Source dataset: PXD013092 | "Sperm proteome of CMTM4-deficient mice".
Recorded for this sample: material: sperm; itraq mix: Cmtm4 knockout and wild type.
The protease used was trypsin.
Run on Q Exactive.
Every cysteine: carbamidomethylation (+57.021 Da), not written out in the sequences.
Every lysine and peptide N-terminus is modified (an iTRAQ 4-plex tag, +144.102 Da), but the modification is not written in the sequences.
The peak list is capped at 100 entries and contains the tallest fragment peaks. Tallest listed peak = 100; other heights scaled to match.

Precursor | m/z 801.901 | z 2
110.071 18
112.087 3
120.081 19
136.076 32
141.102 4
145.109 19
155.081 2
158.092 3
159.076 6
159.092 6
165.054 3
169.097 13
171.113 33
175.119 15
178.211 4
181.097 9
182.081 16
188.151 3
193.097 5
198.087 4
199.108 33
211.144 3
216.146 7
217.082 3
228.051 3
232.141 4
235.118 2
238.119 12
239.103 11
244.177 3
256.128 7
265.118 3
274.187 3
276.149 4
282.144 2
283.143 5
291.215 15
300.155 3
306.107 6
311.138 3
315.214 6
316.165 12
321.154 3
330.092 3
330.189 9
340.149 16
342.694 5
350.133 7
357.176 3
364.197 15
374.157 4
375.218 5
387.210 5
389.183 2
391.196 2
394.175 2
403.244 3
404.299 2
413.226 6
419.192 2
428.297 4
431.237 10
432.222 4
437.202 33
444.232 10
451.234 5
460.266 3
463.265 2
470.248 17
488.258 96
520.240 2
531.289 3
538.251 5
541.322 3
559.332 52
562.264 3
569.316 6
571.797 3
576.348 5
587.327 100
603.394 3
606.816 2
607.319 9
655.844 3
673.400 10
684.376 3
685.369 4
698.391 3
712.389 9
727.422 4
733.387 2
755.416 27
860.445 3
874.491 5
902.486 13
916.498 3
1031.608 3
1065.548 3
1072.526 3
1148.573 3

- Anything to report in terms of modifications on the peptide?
  Negative.

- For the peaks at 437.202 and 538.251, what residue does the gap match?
  The gap amounts to 101.049; the matching residue is threonine (T) at residue mass 101.048.

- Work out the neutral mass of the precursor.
  1601.787 Da, calculated as (m/z − 1.00728) × 2.

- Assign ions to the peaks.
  {"120.08": "Imm-F", "136.08": "Imm-Y", "141.10": "PA-CO internal", "145.11": "whole tag", "159.08": "GT internal", "169.10": "PA internal", "171.11": "TP-CO internal", "181.10": "TP-H2O internal", "182.08": "y1", "188.15": "a1", "199.11": "TP internal", "216.15": "b1", "238.12": "PTG-H2O internal", "239.10": "y2", "256.13": "PTG internal", "265.12": "YT internal", "282.14": "TPT-H2O internal", "283.14": "FY-CO internal", "300.16": "TPT internal", "311.14": "FY internal", "316.17": "PAF internal", "330.19": "b3", "340.15": "y3", "357.18": "TPTG internal", "403.24": "a4", "413.23": "b4-H2O", "419.19": "y4-H2O", "431.24": "b4", "437.20": "y4", "460.27": "a5", "470.25": "b5-H2O", "488.26": "b5", "520.24": "y5-H2O", "538.25": "y5", "559.33": "a6", "569.32": "b6-H2O", "587.33": "b6", "684.38": "b7", "727.42": "a8", "755.42": "b8", "874.49": "a9", "902.49": "b9", "1065.55": "b10"}

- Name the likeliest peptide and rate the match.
  AGGTGVPAFYTPTGY
Certainty: 99%

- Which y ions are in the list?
  y1, y2, y3, y4 and y5.

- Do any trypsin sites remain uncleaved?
  No missed sites.